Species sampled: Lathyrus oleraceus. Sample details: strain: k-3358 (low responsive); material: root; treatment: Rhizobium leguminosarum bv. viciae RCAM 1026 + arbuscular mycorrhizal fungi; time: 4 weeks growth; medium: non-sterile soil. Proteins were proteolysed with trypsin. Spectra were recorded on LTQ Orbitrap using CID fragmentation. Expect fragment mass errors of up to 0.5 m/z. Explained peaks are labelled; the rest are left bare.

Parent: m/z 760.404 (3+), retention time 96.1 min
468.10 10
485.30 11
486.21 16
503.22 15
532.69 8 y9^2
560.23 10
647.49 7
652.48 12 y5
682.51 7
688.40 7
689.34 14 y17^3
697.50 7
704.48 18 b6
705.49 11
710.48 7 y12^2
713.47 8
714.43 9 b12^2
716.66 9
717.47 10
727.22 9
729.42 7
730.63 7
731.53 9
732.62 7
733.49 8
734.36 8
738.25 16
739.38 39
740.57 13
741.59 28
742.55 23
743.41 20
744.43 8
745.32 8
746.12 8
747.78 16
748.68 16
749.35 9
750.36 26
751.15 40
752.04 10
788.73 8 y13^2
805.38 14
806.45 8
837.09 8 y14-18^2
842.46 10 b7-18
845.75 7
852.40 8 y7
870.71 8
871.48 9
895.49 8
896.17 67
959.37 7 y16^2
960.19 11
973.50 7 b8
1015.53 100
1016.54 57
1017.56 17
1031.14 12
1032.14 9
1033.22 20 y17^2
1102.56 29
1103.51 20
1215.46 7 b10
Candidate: TLM[Oxidation]LNDRIQNPDSLQHVLR
Estimated confidence: fairly high
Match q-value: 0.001 | Observed mass: 2278.190 Da